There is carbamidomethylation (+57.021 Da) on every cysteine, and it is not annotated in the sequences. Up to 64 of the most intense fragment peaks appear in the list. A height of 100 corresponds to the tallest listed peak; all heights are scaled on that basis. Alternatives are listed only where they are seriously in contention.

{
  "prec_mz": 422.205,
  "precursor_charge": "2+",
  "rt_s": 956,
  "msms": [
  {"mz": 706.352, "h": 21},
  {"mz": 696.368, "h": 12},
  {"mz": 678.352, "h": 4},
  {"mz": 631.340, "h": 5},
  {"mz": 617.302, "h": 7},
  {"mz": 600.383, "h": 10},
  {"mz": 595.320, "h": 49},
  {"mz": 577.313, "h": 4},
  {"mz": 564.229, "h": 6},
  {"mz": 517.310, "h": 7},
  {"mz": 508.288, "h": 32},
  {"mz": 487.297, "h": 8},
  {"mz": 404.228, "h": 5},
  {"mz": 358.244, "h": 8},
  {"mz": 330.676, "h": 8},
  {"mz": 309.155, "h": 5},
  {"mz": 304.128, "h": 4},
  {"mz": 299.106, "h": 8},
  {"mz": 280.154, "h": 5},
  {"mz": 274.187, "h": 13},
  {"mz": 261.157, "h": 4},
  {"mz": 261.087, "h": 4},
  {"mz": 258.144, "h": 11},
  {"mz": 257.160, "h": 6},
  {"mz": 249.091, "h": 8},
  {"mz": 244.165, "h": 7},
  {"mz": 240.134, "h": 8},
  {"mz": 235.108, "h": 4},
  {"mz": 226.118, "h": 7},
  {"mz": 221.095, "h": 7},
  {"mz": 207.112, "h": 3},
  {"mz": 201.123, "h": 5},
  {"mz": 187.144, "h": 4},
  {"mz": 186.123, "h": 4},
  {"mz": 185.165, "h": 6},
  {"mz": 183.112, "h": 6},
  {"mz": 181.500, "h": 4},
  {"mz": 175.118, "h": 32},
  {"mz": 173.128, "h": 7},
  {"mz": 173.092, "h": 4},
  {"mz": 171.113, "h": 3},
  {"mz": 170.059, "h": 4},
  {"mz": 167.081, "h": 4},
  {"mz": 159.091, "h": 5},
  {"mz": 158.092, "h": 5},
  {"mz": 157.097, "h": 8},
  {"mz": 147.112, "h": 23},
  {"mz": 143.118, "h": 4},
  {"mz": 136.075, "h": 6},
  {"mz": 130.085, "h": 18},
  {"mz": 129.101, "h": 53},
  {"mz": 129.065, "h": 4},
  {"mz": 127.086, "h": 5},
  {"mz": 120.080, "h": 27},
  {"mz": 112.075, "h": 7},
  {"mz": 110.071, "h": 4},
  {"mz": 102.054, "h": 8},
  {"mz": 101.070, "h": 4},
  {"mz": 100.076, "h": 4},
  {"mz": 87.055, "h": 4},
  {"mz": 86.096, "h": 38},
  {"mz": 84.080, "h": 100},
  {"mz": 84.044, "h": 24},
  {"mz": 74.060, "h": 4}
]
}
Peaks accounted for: y(1)+ +R = 175.118, y(2)+ +V = 274.187, y(4)+ +SF = 508.288, y(5)+ +S = 595.320, y(6)+ +T = 696.368, b(2)+ +M[Oxidation]T = 249.091, y(1)-NH3+ = 158.092, y(2)-NH3+ = 257.160, y(3)-NH3+ = 404.228, y(5)-H2O+ = 577.313, y(6)-H2O+ = 678.352, a(2)+ = 221.095, immonium T = 74.060, immonium F = 120.080
Rank 1: M[Oxidation]TSSFVR (secure, 99%)
Molecular formula: C35H58N10O12S
Intensity explained: 29%
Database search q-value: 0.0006
Stretches of unproven order: S4-F5

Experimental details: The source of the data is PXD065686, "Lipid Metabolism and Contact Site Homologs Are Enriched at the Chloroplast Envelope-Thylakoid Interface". Material from Lathyrus oleraceus was analysed. Sample conditions: material: chloroplast membrane fraction; extract: sucrose gradient membrane fraction, in-gel tryptic digest. Peptides were generated by digestion with trypsin. Source instrument: Orbitrap Eclipse.